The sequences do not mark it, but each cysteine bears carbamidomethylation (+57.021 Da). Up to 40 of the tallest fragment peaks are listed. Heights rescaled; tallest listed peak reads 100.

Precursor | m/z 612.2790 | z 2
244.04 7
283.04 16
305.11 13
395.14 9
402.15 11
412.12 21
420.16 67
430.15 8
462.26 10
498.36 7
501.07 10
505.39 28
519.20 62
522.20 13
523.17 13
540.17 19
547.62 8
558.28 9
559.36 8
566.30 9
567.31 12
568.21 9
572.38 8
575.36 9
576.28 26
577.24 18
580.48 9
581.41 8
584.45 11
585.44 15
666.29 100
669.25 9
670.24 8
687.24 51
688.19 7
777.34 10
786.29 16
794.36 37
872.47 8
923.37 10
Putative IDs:
- EGNEQFVDSAK (confidence 0.99)
Modified residues: none
Precursor error: -2.6 ppm
Share of listed intensity explained: 64%
Identified fragments: b3-H2O at 283.04, y3 at 305.11, a4 or y4-H2O at 402.15, b4-H2O at 412.12, y4 at 420.16, b4 at 430.15, y8++ at 462.26, y5 at 519.20, b5-H2O at 540.17, y10++ at 547.62, b5 at 558.28, y6 at 666.29, b6-H2O at 687.24, y7-NH3 at 777.34, b7-H2O at 786.29, y7 at 794.36, y8 at 923.37

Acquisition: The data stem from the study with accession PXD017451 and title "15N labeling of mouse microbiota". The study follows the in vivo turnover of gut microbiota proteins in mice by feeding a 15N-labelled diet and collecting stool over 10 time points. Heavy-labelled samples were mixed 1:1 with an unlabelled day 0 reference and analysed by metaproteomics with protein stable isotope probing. Sample details: organism: Mus musculus gut microbiota; material: stool; treatment: 15N-labelled diet; mixture: labelled sample plus unlabelled day 0 reference. The protease used was trypsin. The mass spectrometer used was LTQ Orbitrap Elite, with CID as the fragmentation method. Expect fragment mass errors of up to 0.5 m/z.